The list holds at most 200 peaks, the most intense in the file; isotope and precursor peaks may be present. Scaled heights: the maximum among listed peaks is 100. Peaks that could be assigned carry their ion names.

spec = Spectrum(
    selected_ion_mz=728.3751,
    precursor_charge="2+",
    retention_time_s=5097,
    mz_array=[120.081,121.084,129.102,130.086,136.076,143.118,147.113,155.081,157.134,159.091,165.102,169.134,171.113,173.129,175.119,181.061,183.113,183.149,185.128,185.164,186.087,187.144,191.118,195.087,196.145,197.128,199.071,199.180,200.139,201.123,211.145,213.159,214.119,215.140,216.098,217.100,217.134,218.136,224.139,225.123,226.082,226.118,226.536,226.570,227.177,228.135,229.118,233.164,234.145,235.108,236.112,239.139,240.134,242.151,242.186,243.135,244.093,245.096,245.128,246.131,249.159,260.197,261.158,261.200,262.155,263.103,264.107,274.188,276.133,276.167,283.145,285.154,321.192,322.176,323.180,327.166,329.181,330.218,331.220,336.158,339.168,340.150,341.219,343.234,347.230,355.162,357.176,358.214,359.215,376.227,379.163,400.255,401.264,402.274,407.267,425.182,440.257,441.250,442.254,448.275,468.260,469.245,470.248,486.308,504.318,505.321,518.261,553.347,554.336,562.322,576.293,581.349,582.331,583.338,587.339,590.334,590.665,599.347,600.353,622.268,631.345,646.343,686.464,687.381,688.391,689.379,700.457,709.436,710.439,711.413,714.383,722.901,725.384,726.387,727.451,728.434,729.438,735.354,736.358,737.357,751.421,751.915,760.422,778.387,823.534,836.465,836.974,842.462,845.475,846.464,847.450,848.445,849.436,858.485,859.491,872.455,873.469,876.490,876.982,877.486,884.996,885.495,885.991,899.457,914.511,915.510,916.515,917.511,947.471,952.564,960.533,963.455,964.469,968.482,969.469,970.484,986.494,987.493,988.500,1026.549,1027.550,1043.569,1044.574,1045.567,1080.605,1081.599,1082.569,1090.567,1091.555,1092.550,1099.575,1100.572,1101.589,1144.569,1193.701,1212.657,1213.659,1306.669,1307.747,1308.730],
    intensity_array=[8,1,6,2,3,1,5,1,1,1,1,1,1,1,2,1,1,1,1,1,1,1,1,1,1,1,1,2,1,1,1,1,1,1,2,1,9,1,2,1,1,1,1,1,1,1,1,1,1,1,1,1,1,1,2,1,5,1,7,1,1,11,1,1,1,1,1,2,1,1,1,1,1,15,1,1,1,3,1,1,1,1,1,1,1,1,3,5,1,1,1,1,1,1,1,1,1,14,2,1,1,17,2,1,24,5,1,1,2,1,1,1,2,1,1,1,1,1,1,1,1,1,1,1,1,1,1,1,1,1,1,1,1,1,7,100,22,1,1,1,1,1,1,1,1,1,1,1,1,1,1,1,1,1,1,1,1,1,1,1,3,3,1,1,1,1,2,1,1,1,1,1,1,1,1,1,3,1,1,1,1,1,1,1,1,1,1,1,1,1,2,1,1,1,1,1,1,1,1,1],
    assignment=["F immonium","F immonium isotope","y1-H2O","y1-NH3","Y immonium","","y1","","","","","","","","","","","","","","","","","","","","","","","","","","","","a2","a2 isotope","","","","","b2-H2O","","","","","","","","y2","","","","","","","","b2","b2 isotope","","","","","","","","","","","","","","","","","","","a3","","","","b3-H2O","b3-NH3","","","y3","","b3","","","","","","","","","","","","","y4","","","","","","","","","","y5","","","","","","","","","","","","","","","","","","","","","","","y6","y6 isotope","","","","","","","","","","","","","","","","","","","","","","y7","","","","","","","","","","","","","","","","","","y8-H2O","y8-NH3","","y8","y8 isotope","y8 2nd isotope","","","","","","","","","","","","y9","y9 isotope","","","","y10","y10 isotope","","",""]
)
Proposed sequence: NELLNFYNTLSK - near certain
Modified residues: none
Calculated mass: 1454.7405 Da
Backbone bonds with an ion: 10 of 11
Species: Fervidobacterium pennivorans
Measured neutral mass: 1454.736 Da
Another precursor seems to contribute: KLIFDVEMNMGQM[Oxidation]LEDVR (3+, m/z 728.69): y1 at 175.119 | b2 at 242.186 | y2 at 274.188 | y5 at 631.345 | b7 at 845.475 | y8 at 963.455 | b9 at 1090.567

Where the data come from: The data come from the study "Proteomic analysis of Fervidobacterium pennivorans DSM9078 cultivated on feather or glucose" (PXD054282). Source species: Fervidobacterium pennivorans DSM 9078. Sample details: strain: DSM 9078; genome: CP003260. The proteins were cleaved with trypsin. The instrument used was Orbitrap Exploris 480.